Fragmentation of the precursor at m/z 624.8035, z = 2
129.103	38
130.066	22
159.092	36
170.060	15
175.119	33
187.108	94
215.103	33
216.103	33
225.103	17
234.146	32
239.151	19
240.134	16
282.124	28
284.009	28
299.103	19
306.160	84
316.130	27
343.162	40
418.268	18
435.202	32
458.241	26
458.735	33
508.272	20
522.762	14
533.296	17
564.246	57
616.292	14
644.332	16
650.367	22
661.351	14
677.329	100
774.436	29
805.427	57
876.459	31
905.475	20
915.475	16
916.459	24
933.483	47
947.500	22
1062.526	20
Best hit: WEQKLEEMR, probability 0.99
Modified residues: none
Chemical formula: C54H85N15O17S
Protein match: Hsp90 co-chaperone Cdc37 (CDC37, Q16543)
Organism: Homo sapiens
Marked peaks: y1 at 175.12 | y2 at 306.16 | y3 at 435.20 | y4 at 564.25 | y5 at 677.33 | y6 at 805.43 | y7 at 933.48 | y8 at 1062.53 | b2 at 316.13 | y7-H2O at 915.48 | y7-NH3 at 916.46 | y7-H2O²⁺ at 458.24 | y7-NH3²⁺ at 458.74 | y8-H2O²⁺ at 522.76 | prec-NH3²⁺ at 616.29 | W immonium at 159.09

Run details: The sample comes from Homo sapiens. For these spectra the fragmentation method was HCD.